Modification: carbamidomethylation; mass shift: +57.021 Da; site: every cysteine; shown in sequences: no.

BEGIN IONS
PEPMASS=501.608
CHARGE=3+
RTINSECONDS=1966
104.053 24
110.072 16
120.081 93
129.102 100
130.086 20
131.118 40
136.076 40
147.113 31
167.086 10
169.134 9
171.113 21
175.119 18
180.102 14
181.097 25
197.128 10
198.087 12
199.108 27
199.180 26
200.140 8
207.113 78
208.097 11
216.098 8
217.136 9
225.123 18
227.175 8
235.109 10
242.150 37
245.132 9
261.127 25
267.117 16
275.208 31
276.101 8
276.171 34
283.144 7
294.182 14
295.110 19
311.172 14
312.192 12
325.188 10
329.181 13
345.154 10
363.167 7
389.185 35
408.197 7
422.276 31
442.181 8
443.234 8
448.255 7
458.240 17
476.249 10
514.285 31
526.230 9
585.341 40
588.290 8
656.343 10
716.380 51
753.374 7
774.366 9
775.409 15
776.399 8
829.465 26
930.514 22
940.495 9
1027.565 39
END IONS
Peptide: IQSFPTIMYFKK
ID confidence: very high
PTMs: none
Formula: C73H111N15O17S
Calculated monoisotopic mass: 1501.8003 Da
Bonds covered: 10 of 11
Protein match: Protein disulfide-isomerase (M513_06612, A0A085N2H7)
Residues: 433-444
Residues the ladder does not order: I1-Q2
Peaks accounted for:
104.053 → immonium M
120.081 → immonium F
129.102 → y1-H2O
130.086 → y1-NH3
136.076 → immonium Y
147.113 → y1
171.113 → internal PT-CO
181.097 → internal PT-H2O
198.087 → internal QS-H2O
199.108 → internal PT
207.113 → internal SF-CO
216.098 → internal QS
217.136 → internal IM-CO
225.123 → b2-NH3
235.109 → internal SF
242.150 → b2
245.132 → internal IM
267.117 → internal MY-CO
275.208 → y2
276.171 → internal FK
294.182 → internal PTI-H2O
295.110 → internal MY
311.172 → b3-H2O
312.192 → internal PTI
329.181 → b3
345.154 → internal QSF-H2O
363.167 → internal QSF
408.197 → internal IMY
422.276 → y3
442.181 → internal MYF
443.234 → internal PTIM
448.255 → a4
458.240 → b4-H2O
476.249 → b4
514.285 → y8++
585.341 → y4
656.343 → b6-H2O
716.380 → y5
829.465 → y6
930.514 → y7
1027.565 → y8

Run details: Organism(s): Trichuris suis. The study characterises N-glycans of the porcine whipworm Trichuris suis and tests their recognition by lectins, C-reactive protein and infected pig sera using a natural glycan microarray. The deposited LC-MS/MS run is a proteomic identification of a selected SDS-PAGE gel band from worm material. The digesting enzyme was trypsin. For these measurements the instrument was Q Exactive.